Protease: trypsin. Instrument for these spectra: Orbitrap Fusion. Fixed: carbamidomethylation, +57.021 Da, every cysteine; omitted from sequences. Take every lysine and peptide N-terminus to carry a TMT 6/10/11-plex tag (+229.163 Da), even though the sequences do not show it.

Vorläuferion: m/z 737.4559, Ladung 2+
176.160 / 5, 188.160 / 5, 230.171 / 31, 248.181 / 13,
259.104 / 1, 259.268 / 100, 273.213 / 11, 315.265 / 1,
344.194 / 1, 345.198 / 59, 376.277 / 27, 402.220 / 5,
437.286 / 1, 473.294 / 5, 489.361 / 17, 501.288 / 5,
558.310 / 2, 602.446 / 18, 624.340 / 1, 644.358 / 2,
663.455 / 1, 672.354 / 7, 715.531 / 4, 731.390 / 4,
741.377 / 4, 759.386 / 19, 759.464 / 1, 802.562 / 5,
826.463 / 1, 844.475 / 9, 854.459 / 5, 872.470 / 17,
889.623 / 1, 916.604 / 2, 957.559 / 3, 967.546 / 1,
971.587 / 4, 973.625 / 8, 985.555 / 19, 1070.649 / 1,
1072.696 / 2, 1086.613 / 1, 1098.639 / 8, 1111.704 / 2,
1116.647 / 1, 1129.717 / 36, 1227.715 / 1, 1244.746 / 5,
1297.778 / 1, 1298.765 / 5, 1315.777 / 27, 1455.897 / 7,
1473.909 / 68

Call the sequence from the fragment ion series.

For precursor m/z 737.4559 and charge 2+: neutral mass 1472.897 Da.

y series read C-terminus first; origin at water plus a proton (19.018):
y1 376.277: +357.259 = K(+229.16)
y2 489.361: +113.084 = L/I
y3 602.446: +113.085 = L/I
y4 715.531: +113.085 = L/I
y5 802.562: +87.031 = S
y6 916.604: +114.042 = N
y7 973.625: +57.021 = G
y8 1072.696: +99.071 = V
y9 1129.717: +57.021 = G
Step from the last y ion to MH+: 344.19 = a mass that would fit D, after taking off the terminal +229.16

Series: b; read from: N-terminus; start: a proton (1.007):
b1 345.198: +344.191 = a mass that would fit D, after taking off the terminal +229.16
b2 402.220: +57.022 = G
b3 501.288: +99.068 = V
b4 558.310: +57.022 = G
b5 672.354: +114.044 = N
b6 759.386: +87.032 = S
b7 872.470: +113.084 = L/I
b8 985.555: +113.085 = L/I
b9 1098.639: +113.084 = L/I
MH+ less water exceeds the last b ion by 357.25, corresponding to K(+229.16)

Putting the steps together: [gap 344.191]GVGNSLLLK. This is not a full sequence. L is written for L/I.

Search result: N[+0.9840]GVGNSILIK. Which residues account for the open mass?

344.191 Da is [+229.1629]-N[+0.9840], whose residues add up to 344.190.
Total: 1472.897 Da calculated, 1472.897 Da from the precursor.

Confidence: 0.99
Ion assignments: 230.171 is cleaved tag | 259.104 is int(GNS) | 345.198 is b1 | 376.277 is y1 | 402.220 is b2 | 473.294 is a3 | 489.361 is y2 | 501.288 is b3 | 558.310 is b4 | 602.446 is y3 | 644.358 is a5 | 672.354 is b5 | 715.531 is y4 | 731.390 is a6 | 741.377 is b6-H2O | 759.386 is b6 | 802.562 is y5 | 844.475 is a7 | 854.459 is b7-H2O | 872.470 is b7 | 916.604 is y6 | 957.559 is a8 | 967.546 is b8-H2O | 973.625 is y7 | 985.555 is b8 | 1070.649 is a9 | 1072.696 is y8 | 1098.639 is b9 | 1111.704 is y9-H2O | 1129.717 is y9 | 1473.909 is precursor